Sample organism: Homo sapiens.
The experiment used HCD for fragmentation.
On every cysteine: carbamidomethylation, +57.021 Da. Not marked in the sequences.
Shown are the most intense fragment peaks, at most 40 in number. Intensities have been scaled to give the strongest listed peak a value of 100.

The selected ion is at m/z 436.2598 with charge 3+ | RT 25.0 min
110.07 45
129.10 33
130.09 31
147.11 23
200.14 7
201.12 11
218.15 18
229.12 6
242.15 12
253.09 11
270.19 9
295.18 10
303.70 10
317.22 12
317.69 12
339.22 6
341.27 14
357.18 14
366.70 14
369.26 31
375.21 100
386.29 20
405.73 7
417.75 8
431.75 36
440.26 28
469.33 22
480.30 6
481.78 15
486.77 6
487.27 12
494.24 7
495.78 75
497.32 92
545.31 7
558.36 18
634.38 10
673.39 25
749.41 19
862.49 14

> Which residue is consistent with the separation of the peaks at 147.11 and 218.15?
Observed difference: 71.04. Matching residue: alanine (A). Residue mass: 71.04.

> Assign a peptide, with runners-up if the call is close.
RLVQHDLQVAK, 0.99

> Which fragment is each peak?
110.07  immonium H
129.10  y1-H2O
130.09  y1-NH3
147.11  y1
200.14  y2-H2O
201.12  y2-NH3
218.15  y2
229.12  int. DL
242.15  int. LQ
253.09  int. HD
270.19  b2
317.22  y3
317.69  b5++
341.27  a3
357.18  int. DLQ
366.70  b6-NH3++
369.26  b3
375.21  b6++
405.73  y7++
431.75  b7++
469.33  a4
480.30  b4-NH3
486.77  b8-H2O++
487.27  b8-NH3++
494.24  int. QHDL
495.78  b8++
497.32  b4
545.31  b9++
558.36  y5
634.38  b5
673.39  y6
749.41  b6
862.49  b7

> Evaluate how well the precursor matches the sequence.
The mass error is +4.5 ppm, as the calculated m/z is 436.2578.

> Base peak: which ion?
At m/z 375.21: b6++, corresponding to the first 6 residues (RLVQHD), charge 2+.